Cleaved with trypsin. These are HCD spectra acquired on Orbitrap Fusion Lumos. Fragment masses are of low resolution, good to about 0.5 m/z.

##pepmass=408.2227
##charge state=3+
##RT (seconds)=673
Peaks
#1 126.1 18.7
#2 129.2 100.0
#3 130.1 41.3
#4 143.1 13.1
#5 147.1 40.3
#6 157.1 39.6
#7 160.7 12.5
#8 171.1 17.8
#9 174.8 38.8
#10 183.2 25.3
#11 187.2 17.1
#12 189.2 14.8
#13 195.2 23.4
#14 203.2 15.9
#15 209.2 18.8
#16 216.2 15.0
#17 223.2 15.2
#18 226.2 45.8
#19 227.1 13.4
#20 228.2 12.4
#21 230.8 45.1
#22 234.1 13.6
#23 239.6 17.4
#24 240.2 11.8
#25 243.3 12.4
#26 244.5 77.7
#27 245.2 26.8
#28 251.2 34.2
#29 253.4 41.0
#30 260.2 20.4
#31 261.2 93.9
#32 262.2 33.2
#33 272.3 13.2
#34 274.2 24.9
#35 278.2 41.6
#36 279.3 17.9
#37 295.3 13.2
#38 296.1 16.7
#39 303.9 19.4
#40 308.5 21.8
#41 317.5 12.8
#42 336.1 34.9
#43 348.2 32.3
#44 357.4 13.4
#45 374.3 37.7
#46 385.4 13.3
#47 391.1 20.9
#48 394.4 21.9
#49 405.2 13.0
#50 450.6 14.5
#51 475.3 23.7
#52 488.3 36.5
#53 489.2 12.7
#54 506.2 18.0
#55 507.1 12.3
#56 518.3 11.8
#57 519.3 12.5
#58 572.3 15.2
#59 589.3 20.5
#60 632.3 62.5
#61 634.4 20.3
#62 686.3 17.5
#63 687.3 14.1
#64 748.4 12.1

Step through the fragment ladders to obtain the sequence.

Given a precursor m/z of 408.2227 and a charge of 3+, the neutral mass equals 1221.646 Da.

y series (read from the C-terminus; start 19.018, water plus a proton):
y1 147.1: +128.1 = K/Q
y2 261.2: +114.1 = N
y3 374.3: +113.1 = L/I
y4 475.3: +101.0 = T
y5 589.3: +114.0 = N
Remainder from the last y ion to MH+: 633.4 = a gap, left open

b series, N-terminal end first, starting from the mass of a proton (1.007):
b ion 348.2: +347.2 = a gap, left open
b ion 405.2: +57.0 = G
b ion 506.2: +101.0 = T
b ion 634.4: +128.2 = K/Q
b ion 748.4: +114.0 = N

These steps get as far as (347.2 Da)GT(K/Q)NTLN(K/Q), leaving the gaps open. Each L may be isoleucine.

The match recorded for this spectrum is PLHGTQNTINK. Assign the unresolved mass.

Gap 347.2 -> PLH (347.196)
The peptide's calculated mass is 1221.647 Da.

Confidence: 99%
Ions assigned: 129.2: y1-H2O, 147.1: y1, 174.8: b3^2, 183.2: a2, 203.2: b4^2, 261.2: y2, 295.3: y5^2, 348.2: b3, 374.3: y3, 405.2: b4, 475.3: y4, 506.2: b5, 589.3: y5, 634.4: b6, 748.4: b7